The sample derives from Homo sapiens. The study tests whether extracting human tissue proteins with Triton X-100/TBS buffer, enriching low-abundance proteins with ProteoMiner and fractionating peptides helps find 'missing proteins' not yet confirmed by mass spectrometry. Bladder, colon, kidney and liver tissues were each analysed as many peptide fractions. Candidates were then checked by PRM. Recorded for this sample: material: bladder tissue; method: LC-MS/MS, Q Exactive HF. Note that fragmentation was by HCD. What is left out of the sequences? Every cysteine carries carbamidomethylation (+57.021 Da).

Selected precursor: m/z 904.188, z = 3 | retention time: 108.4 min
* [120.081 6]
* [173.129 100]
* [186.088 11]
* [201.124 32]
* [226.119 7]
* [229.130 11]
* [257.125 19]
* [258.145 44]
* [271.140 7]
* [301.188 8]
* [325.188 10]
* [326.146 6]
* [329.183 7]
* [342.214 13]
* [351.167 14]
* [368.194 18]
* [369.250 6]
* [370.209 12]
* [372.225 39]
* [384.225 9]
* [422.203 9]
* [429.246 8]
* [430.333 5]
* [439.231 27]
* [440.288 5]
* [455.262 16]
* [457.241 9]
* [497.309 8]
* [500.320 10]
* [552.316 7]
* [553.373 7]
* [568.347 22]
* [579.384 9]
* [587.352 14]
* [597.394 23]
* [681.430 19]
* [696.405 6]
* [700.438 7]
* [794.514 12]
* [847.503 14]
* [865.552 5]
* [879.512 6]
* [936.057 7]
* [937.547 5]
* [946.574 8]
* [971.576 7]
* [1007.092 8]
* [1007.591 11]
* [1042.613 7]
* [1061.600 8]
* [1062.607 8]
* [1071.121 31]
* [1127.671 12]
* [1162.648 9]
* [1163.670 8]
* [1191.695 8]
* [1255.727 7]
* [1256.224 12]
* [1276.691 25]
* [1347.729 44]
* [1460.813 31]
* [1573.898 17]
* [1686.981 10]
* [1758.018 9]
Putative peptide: SIGAGALGAAALALLLANTDVFLSKPQK
Est. probability: 0.99
Calculated mass: 2709.5429 Da
Neutral mass: 2709.542 Da
Order not fixed by the main ion series: S1-I2, G5-A6, P26-K28
Peak labels:
| m/z | ion |
|---|---|
| 372.225 | y3 |
| 500.320 | y4 |
| 587.352 | y5 |
| 700.438 | y6 |
| 847.503 | y7 |
| 946.574 | y8 |
| 1061.600 | y9 |
| 1162.648 | y10 |
| 1276.691 | y11 |
| 1347.729 | y12 |
| 1460.813 | y13 |
| 1573.898 | y14 |
| 1686.981 | y15 |
| 1758.018 | y16 |
| 879.512 | y16^2 |
| 936.057 | y17^2 |
| 971.576 | y18^2 |
| 1007.092 | y19^2 |
| 1042.613 | y20^2 |
| 1071.121 | y21^2 |
| 1127.671 | y22^2 |
| 1191.695 | y24^2 |
| 1255.727 | y26^2 |
| 201.124 | b2 |
| 258.145 | b3 |
| 329.183 | b4 |
| 457.241 | b6 |
| 1062.607 | y21-NH3^2 |
| 368.194 | b5-H2O |
| 439.231 | b6-H2O |
| 552.316 | b7-H2O |
| 173.129 | a2 |
| 301.188 | a4 |
| 429.246 | a6 |
| 186.088 | internal-AN |
| 226.119 | internal-PQ |
| 257.125 | internal-GAGA |
| 271.140 | internal-GAAA |
| 369.250 | internal-ALAL |
| 120.081 | imm(F) |
| 1007.591 | y19^2 M+1 |
| 1256.224 | y26^2 M+1 |